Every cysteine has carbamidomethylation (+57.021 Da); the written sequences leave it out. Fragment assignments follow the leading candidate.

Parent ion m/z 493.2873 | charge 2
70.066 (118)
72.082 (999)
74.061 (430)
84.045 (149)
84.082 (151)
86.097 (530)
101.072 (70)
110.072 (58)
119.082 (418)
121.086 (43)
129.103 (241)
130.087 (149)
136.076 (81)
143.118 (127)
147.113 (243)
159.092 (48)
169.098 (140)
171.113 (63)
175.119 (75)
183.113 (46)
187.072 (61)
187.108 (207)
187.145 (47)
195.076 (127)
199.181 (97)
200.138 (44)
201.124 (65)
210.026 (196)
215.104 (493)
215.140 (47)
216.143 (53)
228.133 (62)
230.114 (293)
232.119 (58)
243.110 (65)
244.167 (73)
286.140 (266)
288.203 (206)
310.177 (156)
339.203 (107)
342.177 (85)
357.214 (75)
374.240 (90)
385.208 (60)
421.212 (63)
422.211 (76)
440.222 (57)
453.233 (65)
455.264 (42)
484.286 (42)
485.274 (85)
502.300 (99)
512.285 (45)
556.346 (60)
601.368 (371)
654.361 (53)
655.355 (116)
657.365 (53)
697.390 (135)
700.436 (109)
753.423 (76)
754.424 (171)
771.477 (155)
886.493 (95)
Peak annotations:
| m/z | ion |
|---|---|
| 72.082 | imm(V) |
| 84.045 | imm(Q-NH3) |
| 84.082 | imm(K-NH3) |
| 86.097 | imm(L/I) |
| 101.072 | imm(Q) |
| 129.103 | y(1)-H2O |
| 130.087 | y(1)-NH3 |
| 143.118 | internal AV-CO |
| 147.113 | y(1) |
| 171.113 | internal AV |
| 187.072 | internal DA |
| 187.108 | a(2) |
| 200.138 | internal VQ-CO |
| 215.104 | b(2) |
| 228.133 | internal VQ |
| 243.110 | internal QN |
| 286.140 | b(3) |
| 342.177 | internal VQN |
| 357.214 | y(3)-NH3 |
| 374.240 | y(3) |
| 385.208 | b(4) |
| 455.264 | internal VQNI |
| 484.286 | prec-H2O++ |
| 485.274 | y(4)-NH3 |
| 502.300 | y(4) |
| 601.368 | y(5) |
| 700.436 | y(6) |
| 771.477 | y(7) |
| 886.493 | y(8) |
Ranking:
1) VDAVVQNIK - firm
Modifications: none
Elemental formula: C43H76N12O14
Error: -0.4 ppm
Intensity explained: 57%
Source protein: Mitochondrial phosphate carrier protein (FUG_LOCUS55219, A0A4U9EVN5)
Species: Gibberella zeae
Precursor neutral mass: 984.560 Da
Stretches of unproven order: N7-I8

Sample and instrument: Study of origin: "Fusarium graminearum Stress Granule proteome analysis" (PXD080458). Derived from Fusarium graminearum. Sample conditions: extract: stress granule-enriched fraction. Enzyme: trypsin. Note that the instrument was Q Exactive.